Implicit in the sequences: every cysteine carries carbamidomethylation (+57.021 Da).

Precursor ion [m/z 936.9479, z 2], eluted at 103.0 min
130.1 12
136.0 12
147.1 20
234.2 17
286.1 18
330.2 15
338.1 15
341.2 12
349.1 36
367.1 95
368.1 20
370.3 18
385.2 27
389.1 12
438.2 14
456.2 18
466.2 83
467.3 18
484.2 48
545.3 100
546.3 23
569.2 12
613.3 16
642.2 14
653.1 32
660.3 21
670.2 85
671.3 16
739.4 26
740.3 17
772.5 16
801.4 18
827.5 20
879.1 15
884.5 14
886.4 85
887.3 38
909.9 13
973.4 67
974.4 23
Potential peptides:
  (pyro)-QATTVEGMVSPEDPTLSK, probability 0.99
Molecular formula: C79H129N19O31S; Calculated mass: 1871.8823 Da; Mass error: -0.5 ppm; Bond coverage: 11 of 17; From protein: SPOC domain-containing protein 1 (Spocd1, B1ASB6); Protein positions: 66-83; Species: Mus musculus
Peak labels: y1-NH3 = 130.1 | y1 = 147.1 | y2 = 234.2 | y3-NH3 = 330.2 | b4-H2O = 367.1 | b4 = 385.2 | a5 = 456.2 | b5-H2O = 466.2 | b5 = 484.2 | y5 = 545.3 | y5 13C = 546.3 | b6 = 613.3 | a7 = 642.2 | y6 = 660.3 | b7 = 670.2 | b7 13C = 671.3 | b8 = 801.4 | y8 = 886.4 | y8 13C = 887.3 | y9 = 973.4 | y9 13C = 974.4

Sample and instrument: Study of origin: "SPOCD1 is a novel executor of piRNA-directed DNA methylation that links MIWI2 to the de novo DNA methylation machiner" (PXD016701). Material from Mus musculus was analysed. Sample details: material: foetal testis; time: embryonic day 16.5; genotype: Spocd1 HA-tagged (Spocd1HA/+); treatment: benzonase; extract: anti-HA immunoprecipitation. Digestion of the proteins employed trypsin. Instrument: Orbitrap Fusion Lumos (fragmentation by HCD). Expect fragment mass errors of up to 0.5 m/z.